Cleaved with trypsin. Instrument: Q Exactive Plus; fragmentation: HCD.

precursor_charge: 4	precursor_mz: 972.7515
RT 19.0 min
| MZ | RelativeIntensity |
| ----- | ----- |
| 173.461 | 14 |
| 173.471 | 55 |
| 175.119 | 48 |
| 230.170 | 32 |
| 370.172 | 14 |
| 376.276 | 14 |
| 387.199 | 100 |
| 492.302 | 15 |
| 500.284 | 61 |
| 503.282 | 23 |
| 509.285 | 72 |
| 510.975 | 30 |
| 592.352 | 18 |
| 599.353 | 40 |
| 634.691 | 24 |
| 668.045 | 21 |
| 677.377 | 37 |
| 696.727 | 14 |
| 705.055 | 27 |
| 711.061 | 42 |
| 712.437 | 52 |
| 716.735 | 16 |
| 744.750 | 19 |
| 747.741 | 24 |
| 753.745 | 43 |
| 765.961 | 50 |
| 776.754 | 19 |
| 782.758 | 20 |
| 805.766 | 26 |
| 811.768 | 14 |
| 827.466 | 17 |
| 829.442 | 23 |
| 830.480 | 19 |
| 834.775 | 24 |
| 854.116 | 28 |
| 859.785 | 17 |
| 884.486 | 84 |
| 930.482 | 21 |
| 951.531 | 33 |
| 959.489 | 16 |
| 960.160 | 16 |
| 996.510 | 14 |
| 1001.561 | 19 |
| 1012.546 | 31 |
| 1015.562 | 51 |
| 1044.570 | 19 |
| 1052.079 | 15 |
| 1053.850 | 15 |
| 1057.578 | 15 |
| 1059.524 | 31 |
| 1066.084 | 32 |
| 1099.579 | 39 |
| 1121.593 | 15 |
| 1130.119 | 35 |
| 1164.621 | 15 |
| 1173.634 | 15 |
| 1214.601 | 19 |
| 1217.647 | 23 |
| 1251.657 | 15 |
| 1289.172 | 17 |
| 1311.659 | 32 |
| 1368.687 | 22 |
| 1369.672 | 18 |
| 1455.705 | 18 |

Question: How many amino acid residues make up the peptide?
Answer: A total of 30 residues.

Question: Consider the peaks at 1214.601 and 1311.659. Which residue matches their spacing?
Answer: Taking the difference yields 97.058, in agreement with proline (P), residue mass 97.053.

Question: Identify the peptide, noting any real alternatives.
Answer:
  [TMT6plex]-SAPSK[TMT6plex]K[TMT6plex]EDEQNQTQSSSGPDSQGDIVLPDR 99%

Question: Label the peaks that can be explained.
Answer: 387.199 [y3+], 884.486 [y8+], 500.284 [y4+], 712.437 [y6+], 1015.562 [b12++], 765.961 [b8++], 175.119 [y1+], 753.745 [b14+++], 711.061 [b13+++], 599.353 [y5+], 1099.579 [y10+], 677.377 [b12+++], 1130.119 [b14++], 951.531 [b11++], 1311.659 [y12+], 230.170 [cleaved tag], 1066.084 [b13++], 1059.524 [b24+++], 1012.546 [y9+], 510.975 [b8+++], 634.691 [b11+++], 1368.687 [y13+], 930.482 [b20+++], 782.758 [b15+++], 1214.601 [y11+], 830.480 [b9++], 1455.705 [y14+], 1289.172 [b18++], 859.785 [b18+++], 827.466 [y7+], 959.489 [b21+++], 1173.634 [b15++], 1251.657 [b17-H2O++], 1121.593 [b14-NH3++], 1164.621 [b15-H2O++], 1057.578 [b13-NH3++], 811.768 [b16+++], 370.172 [y3-NH3+]